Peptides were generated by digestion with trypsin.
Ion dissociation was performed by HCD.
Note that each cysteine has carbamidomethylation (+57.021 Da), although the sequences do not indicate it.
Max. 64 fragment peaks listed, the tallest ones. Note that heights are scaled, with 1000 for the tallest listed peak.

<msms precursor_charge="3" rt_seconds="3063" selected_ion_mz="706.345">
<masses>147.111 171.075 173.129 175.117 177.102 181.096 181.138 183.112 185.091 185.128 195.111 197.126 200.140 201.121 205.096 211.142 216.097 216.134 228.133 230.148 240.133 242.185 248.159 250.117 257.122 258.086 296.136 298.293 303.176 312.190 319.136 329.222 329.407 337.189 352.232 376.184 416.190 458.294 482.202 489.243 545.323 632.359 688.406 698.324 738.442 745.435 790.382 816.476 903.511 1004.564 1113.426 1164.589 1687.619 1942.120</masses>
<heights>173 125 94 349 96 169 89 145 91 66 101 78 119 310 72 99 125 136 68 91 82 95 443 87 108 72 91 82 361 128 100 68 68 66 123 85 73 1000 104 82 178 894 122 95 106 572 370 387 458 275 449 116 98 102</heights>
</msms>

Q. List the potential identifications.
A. SKQQGFNYCTSAISSPLTK
Estimated probability: 99%

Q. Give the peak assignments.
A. 147.111: y1 | 173.129: IS-CO internal | 177.102: GF-CO internal | 183.112: IS-H2O internal | 185.091: SP internal | 185.128: AI internal | 201.121: IS internal | 205.096: GF internal | 211.142: PL internal | 216.134: b2 | 230.148: y2-H2O | 248.159: y2 | 257.122: QQ internal | 312.190: PLT internal | 319.136: GFN internal | 458.294: y4 | 482.202: GFNY internal | 545.323: y5 | 632.359: y6 | 745.435: y7 | 790.382: b7 | 816.476: y8 | 903.511: y9 | 1004.564: y10 | 1164.589: y11

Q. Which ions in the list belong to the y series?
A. y1, y2, y4, y5, y6, y7, y8, y9, y10 and y11.